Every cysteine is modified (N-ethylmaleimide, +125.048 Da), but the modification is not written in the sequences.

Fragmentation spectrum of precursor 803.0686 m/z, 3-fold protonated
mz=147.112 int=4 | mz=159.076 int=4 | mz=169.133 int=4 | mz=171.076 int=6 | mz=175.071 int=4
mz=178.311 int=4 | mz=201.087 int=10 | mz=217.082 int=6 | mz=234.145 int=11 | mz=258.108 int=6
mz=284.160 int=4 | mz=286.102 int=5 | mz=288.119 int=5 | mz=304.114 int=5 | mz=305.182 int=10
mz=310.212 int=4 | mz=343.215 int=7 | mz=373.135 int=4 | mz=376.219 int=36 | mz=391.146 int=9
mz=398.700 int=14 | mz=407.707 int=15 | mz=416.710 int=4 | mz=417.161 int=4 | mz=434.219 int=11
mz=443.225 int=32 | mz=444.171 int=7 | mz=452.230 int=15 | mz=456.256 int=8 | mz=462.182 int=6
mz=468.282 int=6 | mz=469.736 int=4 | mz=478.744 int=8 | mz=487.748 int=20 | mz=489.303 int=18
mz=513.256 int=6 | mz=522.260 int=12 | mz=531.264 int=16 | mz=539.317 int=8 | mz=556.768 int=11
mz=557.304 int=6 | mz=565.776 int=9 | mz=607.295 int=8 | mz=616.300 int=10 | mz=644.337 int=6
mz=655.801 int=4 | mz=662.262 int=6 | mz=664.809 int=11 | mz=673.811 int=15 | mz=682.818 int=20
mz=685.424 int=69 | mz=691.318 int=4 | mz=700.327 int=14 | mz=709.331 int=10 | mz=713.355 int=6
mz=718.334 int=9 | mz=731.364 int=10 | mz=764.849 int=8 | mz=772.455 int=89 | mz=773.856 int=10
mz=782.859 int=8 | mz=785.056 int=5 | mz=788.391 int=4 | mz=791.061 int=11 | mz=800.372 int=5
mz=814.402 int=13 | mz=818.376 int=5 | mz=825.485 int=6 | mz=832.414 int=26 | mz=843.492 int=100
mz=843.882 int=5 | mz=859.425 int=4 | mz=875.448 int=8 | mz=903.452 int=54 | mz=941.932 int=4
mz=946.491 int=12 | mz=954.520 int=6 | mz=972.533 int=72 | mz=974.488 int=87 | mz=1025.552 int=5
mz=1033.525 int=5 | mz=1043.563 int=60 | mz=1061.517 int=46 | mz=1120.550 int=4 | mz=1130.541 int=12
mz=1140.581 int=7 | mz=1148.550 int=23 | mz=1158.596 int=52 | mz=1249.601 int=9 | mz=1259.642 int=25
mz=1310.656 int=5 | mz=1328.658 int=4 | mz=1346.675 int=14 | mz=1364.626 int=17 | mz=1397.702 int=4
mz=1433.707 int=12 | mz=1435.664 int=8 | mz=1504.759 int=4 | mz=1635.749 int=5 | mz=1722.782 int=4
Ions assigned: 147.112: y1 +K | 234.145: y2 +S | 305.182: y3 +A | 376.219: y4 +A | 489.303: y5 +I | 685.424: y7 +PV | 343.215: y7++ | 772.455: y8 +S | 843.492: y9 +A | 972.533: y10 +E | 1043.563: y11 +A | 1158.596: y12 +D | 1259.642: y13 +T | 1346.675: y14 +S | 1433.707: y15 +S | 1504.759: y16 +A | 788.391: y17++ +A | 456.256: b4 | 557.304: b5 +T | 644.337: b6 +S | 731.364: b7 +S | 832.414: b8 +T | 416.710: b8++ | 903.452: b9 +A | 452.230: b9++ | 974.488: b10 +A | 487.748: b10++ | 1061.517: b11 +S | 531.264: b11++ | 1148.550: b12 +S | 1249.601: b13 +T | 1364.626: b14 +D | 682.818: b14++ | 1435.664: b15 +A | 718.334: b15++ | 782.859: b16++ +E | 1635.749: b17 +A | 818.376: b17++ | 1722.782: b18 +S | 825.485: y9-H2O | 954.520: y10-H2O | 1025.552: y11-H2O | 1140.581: y12-H2O | 1328.658: y14-H2O | 713.355: b7-H2O | 814.402: b8-H2O | 407.707: b8-H2O++ | 443.225: b9-H2O++ | 478.744: b10-H2O++ | 522.260: b11-H2O++ | 1130.541: b12-H2O | 565.776: b12-H2O++ | 616.300: b13-H2O++ | 673.811: b14-H2O++ | 709.331: b15-H2O++ | 773.856: b16-H2O++ | 946.491: a10 | 1033.525: a11 | 159.076: internal AS | 175.071: internal SS | 201.087: internal AE | 217.082: internal TD | 284.160: internal SPV | 286.102: internal STD-H2O | 288.119: internal TDA | 304.114: internal STD | 310.212: internal PVI | 391.146: internal SSTD | 417.161: internal TDAE | 539.317: internal PVIAAS
Leading candidate: VRAETSSTAASSTDAEASPVIAASK
How sure: secure, 99%
Mass error: -1.4 ppm; From protein: tRNA pseudouridine synthase 1 (FGENESH: predicted gene_9.132, A0A0K3CKG4); Protein positions: 296-320; Observed mass: 2406.184 Da; Order not fixed by the main ion series: V1-E4, P19-V20

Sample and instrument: Organisms in this study: Yarrowia lipolytica and Rhodotorula toruloides. The sample: strain: IFO0880; material: cells; method: label-free data-dependent acquisition, Orbitrap Fusion Lumos. Digestion protease: trypsin. Fragmentation technique: HCD.